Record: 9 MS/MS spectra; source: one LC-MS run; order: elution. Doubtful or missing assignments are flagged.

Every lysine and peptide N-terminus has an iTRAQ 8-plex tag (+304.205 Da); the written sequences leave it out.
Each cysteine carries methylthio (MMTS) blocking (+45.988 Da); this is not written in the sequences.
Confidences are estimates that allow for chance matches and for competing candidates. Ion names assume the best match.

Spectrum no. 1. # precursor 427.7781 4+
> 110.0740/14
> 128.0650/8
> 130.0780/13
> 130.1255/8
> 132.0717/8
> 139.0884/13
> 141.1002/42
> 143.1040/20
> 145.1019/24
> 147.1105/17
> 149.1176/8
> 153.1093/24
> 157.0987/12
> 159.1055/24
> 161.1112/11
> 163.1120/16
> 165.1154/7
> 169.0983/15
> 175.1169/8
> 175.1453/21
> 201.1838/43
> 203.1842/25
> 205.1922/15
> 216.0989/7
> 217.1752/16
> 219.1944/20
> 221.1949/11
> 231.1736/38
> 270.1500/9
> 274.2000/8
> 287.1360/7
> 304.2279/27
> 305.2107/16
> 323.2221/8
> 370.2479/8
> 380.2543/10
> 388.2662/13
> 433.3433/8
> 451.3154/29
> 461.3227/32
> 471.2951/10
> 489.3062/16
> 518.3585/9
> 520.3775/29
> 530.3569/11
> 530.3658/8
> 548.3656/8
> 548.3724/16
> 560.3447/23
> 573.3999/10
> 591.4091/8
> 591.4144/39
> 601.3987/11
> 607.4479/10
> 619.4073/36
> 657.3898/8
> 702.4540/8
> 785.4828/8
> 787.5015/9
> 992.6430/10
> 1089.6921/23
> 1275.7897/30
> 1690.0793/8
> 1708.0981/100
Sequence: no peptide assigned
Measured neutral mass: 1707.083 Da

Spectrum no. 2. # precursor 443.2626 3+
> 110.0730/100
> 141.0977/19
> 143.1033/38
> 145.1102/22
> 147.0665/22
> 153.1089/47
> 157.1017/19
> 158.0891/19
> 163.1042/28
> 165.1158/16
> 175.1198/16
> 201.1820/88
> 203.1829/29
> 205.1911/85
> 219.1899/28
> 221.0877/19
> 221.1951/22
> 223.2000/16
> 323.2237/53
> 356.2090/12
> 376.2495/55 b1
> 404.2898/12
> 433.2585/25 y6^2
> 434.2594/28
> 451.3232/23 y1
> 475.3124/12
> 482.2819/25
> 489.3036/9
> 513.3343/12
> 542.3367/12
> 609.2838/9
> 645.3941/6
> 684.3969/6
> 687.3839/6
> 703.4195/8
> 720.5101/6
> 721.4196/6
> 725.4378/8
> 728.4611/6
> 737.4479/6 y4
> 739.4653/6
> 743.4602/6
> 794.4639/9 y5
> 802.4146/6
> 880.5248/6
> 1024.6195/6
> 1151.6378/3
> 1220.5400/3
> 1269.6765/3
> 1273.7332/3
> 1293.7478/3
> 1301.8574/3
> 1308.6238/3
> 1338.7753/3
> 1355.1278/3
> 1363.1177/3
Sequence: ASAGSQAK [65%]
Measured neutral mass: 1326.766 Da

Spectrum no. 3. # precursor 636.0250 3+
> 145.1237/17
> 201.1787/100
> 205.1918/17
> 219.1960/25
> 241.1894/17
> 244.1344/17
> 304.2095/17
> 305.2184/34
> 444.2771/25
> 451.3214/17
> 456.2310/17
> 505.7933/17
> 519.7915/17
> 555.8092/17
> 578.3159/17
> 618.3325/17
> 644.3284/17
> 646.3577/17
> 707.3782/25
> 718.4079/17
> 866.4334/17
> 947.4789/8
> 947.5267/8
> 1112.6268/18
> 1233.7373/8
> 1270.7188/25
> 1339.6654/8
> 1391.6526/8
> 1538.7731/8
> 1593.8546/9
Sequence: no reliable match
Measured neutral mass: 1905.053 Da

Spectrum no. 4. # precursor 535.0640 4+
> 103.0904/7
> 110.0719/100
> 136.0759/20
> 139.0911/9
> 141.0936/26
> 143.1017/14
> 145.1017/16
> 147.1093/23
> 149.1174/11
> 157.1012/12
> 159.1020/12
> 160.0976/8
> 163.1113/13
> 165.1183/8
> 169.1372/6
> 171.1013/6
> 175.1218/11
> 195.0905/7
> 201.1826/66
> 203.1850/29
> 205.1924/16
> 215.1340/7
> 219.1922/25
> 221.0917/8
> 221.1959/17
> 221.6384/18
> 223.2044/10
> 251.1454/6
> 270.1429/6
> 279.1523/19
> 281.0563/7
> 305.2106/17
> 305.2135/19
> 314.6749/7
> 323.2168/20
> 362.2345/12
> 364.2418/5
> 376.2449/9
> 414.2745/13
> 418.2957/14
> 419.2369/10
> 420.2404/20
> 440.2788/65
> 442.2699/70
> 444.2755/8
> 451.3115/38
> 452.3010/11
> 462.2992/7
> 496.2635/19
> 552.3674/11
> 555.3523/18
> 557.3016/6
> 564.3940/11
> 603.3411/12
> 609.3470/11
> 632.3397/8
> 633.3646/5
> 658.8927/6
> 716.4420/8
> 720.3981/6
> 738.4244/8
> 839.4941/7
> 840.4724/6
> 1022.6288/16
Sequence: no peptide assigned
Measured neutral mass: 2136.227 Da

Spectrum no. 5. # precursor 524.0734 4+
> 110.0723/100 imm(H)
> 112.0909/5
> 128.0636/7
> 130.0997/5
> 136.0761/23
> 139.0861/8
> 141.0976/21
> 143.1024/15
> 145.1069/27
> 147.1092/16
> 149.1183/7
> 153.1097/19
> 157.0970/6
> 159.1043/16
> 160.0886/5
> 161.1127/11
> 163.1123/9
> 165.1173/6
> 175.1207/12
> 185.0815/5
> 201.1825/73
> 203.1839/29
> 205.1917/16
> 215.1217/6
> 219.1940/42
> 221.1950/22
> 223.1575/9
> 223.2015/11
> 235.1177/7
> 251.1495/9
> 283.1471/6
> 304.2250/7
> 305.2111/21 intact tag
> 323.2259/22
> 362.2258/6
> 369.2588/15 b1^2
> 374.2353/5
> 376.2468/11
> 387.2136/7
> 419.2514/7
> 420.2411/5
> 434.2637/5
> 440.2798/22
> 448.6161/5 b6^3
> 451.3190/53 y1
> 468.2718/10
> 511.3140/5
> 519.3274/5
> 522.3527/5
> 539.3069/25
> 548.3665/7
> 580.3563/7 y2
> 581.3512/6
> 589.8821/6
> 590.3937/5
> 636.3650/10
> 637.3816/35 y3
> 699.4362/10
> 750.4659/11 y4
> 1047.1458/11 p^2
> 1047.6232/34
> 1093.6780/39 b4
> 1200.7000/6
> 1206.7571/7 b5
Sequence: KIENIHIGEK [85%]
Mods: only the fixed ones
Explained intensity: 31%
Measured neutral mass: 2092.264 Da

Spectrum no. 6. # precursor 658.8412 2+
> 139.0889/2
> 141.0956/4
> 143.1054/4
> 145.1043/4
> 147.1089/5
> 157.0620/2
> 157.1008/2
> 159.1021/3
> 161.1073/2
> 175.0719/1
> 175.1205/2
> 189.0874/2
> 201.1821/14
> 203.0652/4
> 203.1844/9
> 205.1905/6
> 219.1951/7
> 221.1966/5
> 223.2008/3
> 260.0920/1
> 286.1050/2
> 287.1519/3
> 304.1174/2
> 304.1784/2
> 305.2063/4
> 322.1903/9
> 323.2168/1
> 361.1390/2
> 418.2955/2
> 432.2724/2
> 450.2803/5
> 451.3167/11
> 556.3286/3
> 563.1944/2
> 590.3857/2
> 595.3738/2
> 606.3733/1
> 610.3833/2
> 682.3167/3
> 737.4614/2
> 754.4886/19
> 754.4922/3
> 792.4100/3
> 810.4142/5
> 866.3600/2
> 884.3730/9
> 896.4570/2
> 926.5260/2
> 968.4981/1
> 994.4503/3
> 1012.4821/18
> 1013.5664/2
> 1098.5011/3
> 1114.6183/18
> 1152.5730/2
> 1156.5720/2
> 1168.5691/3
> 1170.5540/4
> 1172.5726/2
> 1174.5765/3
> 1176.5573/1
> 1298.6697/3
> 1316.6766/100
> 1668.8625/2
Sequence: no reliable match
Measured neutral mass: 1315.668 Da

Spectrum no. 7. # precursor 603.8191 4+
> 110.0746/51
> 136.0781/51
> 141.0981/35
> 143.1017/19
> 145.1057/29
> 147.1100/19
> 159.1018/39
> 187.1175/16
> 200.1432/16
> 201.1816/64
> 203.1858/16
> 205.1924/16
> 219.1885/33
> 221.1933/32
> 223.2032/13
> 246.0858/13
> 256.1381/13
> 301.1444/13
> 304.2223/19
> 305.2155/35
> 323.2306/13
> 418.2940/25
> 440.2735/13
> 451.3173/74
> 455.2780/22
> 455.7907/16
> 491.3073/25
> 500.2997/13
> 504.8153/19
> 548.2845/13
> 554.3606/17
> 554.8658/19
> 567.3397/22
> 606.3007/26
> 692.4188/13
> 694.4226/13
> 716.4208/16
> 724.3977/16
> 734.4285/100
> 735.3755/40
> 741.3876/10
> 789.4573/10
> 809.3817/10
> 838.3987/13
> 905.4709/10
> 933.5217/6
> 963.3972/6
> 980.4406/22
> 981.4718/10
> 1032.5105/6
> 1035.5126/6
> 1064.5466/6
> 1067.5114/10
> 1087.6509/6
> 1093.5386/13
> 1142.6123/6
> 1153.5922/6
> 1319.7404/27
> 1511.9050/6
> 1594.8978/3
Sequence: not identified
Measured neutral mass: 2411.247 Da

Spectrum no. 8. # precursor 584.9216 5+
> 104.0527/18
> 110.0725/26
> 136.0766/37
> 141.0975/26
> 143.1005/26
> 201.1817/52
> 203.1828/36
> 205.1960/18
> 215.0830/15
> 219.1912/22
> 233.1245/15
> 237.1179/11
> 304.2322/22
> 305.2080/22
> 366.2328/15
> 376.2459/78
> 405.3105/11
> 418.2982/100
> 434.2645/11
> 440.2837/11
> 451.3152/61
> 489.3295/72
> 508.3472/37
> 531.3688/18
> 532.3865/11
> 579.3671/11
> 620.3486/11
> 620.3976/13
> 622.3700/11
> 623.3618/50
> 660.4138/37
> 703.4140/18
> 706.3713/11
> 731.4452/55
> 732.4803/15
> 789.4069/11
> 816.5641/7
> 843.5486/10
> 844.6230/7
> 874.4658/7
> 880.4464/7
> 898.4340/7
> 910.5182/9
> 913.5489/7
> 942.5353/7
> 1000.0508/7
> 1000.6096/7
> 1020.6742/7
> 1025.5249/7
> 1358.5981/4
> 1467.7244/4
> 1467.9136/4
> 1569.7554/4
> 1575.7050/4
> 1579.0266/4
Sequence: no reliable match
Measured neutral mass: 2919.572 Da

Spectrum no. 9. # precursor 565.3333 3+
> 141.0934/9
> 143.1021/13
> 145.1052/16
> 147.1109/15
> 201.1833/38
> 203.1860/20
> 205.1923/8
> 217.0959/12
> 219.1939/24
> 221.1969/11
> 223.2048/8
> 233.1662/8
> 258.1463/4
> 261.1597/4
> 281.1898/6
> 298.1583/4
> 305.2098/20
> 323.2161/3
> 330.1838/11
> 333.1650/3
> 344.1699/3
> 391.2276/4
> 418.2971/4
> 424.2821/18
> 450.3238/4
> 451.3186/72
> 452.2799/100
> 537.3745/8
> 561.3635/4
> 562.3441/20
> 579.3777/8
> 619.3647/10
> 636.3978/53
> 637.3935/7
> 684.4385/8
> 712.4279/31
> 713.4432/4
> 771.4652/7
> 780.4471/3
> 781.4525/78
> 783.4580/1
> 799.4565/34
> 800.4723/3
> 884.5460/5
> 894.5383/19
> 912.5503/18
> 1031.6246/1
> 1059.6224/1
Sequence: no reliable match
Measured neutral mass: 1692.978 Da

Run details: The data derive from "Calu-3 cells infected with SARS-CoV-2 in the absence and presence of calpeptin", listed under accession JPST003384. Sample: Homo sapiens. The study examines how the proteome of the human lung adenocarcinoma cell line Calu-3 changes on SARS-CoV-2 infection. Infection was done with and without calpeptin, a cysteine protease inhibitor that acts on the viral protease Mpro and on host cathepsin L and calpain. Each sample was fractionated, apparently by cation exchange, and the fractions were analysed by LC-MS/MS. The digesting enzyme was trypsin. Mass spectrometer used: TripleTOF 5600.